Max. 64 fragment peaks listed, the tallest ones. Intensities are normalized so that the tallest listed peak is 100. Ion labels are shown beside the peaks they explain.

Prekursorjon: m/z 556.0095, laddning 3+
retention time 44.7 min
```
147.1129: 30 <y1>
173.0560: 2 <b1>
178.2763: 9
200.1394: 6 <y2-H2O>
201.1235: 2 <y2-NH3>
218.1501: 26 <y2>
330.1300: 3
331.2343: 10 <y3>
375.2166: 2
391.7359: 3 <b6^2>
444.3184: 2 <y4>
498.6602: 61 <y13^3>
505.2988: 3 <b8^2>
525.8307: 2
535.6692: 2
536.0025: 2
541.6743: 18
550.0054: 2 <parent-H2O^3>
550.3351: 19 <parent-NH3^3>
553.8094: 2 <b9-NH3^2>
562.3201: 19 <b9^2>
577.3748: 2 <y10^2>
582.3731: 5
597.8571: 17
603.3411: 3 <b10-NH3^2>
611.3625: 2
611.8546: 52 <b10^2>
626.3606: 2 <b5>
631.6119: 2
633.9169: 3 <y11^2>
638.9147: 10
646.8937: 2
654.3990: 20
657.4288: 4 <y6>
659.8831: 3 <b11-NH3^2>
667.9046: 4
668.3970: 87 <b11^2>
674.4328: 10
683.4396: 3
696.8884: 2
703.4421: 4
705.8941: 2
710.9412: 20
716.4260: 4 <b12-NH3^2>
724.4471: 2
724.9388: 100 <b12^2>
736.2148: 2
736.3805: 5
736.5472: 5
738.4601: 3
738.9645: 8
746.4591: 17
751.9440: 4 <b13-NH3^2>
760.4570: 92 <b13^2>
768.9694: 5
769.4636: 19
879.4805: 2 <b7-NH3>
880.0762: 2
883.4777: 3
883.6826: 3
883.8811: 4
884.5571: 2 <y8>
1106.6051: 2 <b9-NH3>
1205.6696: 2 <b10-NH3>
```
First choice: (carb)-EARLIRNLNVILAK
P(correct): 65%
Competing matches: something else - 35%

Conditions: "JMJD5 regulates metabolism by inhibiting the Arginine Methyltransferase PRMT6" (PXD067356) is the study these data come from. Species in the dataset: Homo sapiens and Mus musculus. Sample details: genotype: JMJD5 catalytically dead mutant. Proteolysis was carried out with trypsin. Fragmentation: HCD; instrument: Orbitrap Fusion Lumos.